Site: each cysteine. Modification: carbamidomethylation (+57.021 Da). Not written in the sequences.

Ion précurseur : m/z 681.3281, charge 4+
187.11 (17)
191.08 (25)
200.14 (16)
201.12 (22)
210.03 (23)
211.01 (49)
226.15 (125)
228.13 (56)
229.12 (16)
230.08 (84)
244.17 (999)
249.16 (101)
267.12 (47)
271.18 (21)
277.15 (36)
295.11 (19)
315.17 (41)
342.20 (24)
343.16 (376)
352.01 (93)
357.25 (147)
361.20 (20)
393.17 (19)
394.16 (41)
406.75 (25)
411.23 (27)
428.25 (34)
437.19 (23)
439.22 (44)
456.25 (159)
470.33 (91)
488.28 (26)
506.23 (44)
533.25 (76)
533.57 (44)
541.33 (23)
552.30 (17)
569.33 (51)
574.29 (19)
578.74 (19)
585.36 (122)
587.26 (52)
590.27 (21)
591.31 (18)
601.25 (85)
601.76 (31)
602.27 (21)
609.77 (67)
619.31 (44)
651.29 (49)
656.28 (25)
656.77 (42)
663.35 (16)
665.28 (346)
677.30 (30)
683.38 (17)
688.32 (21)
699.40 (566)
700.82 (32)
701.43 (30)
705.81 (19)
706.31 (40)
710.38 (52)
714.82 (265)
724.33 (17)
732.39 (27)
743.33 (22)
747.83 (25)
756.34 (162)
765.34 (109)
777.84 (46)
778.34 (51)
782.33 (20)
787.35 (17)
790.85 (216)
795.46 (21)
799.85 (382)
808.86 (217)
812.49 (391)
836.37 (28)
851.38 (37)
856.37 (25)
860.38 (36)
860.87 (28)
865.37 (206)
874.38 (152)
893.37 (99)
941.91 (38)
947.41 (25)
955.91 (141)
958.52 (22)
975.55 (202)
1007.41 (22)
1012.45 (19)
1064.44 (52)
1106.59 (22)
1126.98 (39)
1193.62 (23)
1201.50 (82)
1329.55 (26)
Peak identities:
244.17: y(2)
357.25: y(3)
470.33: y(4)
585.36: y(5)
699.40: y(6)
812.49: y(7)
406.75: y(7)++
975.55: y(8)
488.28: y(8)++
1106.59: y(9)
1193.62: y(10)
361.20: b(3)
533.25: b(5)
590.27: b(6)
677.30: b(7)
778.34: b(8)
893.37: b(9)
1007.41: b(10)
1064.44: b(11)
1201.50: b(12)
601.25: b(12)++
1329.55: b(13)
665.28: b(13)++
714.82: b(14)++
765.34: b(15)++
808.86: b(16)++
874.38: b(17)++
955.91: b(18)++
1012.45: b(19)++
1126.98: b(21)++
226.15: y(2)-H2O
795.46: y(7)-NH3
958.52: y(8)-NH3
656.28: b(13)-H2O++
656.77: b(13)-NH3++
705.81: b(14)-H2O++
756.34: b(15)-H2O++
799.85: b(16)-H2O++
865.37: b(17)-H2O++
200.14: int QV-CO
201.12: int VT
228.13: int QV
229.12: int DL
230.08: int DN
249.16: int YL-CO
267.12: int MY-CO
277.15: int YL
295.11: int MY
342.20: int DLL
343.16: int LND
437.19: int NGHQ
456.25: int LNDL
506.23: int YLND
Putative IDs: {"GFRGDGSTDNGHQVTSMYLNDLLPK": "confident"}
Mods: none; Theoretical neutral mass: 2721.2817 Da; Share of listed intensity explained: 79%; Backbone bonds with an ion: 20 of 24; Protein: Uncharacterized protein (LtaPh_0503500, A0A640K7X8); Protein positions: 282-306; Measured neutral mass: 2721.283 Da; Order not shown by the fragments: G1-R3, G4-D5, P24-K25

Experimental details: Organisms in this study: Leishmania tarentolae and Trypanosoma cruzi cruzi. Digestion protease: trypsin. These are HCD spectra acquired on Q Exactive.